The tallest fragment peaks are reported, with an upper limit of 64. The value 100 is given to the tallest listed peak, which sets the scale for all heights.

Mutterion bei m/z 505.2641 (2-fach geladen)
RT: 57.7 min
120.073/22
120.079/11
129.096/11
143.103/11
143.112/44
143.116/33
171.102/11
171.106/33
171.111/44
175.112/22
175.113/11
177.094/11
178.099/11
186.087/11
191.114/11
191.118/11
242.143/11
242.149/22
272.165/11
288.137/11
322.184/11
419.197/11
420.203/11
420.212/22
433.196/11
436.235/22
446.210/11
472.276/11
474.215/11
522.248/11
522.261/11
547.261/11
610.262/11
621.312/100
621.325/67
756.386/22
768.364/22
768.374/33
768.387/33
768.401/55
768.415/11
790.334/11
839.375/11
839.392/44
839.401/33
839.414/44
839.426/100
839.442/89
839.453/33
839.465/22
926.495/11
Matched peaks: y2+ 322.184 | y3+ 436.235 | y5+ 621.312 | y6+ 768.374 | y7+ 839.414 | y7++ 420.212 | b2+ 171.111 | b3+ 242.149 | y3-NH3+ 419.197 | y4-NH3+ 547.261 | a2+ 143.116 | F immonium 120.079
Proposed sequence: AVAFGQNFR, secure, 99%
Chemical formula: C46H68N14O12; Precursor mass error: -0.5 ppm; Bond coverage: 5 of 8; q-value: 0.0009; Source protein: Carbonic anhydrase 1 (CAH1, P20507); Location: 353-361; Species: Chlamydomonas reinhardtii; Observed mass: 1008.514 Da

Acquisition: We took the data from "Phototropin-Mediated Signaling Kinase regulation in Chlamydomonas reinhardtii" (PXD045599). Derived from Chlamydomonas reinhardtii. Cleavage enzyme: trypsin. The peptides were measured on TripleTOF 5600.